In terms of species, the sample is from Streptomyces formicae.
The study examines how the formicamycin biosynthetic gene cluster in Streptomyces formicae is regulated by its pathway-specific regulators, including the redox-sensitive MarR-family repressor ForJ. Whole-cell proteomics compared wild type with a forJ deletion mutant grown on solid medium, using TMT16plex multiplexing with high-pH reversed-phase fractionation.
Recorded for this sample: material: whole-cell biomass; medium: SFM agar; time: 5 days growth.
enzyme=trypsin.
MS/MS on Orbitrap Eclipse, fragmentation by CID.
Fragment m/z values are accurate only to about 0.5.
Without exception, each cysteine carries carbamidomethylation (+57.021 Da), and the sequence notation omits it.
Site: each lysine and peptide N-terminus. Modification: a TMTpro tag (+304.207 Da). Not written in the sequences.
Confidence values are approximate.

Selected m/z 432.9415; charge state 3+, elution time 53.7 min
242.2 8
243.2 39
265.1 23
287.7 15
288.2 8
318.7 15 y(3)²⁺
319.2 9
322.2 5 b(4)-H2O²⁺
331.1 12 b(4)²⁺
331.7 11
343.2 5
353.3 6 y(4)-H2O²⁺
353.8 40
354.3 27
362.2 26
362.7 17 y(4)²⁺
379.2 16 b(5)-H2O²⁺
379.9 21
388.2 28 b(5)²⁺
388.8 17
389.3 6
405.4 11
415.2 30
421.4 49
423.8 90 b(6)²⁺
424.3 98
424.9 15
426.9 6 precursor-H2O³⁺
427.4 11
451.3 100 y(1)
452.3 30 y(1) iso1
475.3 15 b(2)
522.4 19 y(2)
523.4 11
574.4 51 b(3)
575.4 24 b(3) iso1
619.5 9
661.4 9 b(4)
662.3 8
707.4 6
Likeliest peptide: GLVSNAK, firm, 99%
Modifications: only the fixed ones; Monoisotopic mass: 1295.8058 Da; Mass error: -2.4 ppm; Matched intensity: 47%; Bonds covered: 5 of 6; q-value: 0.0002; Species: Streptomyces formicae; Precursor neutral mass: 1295.803 Da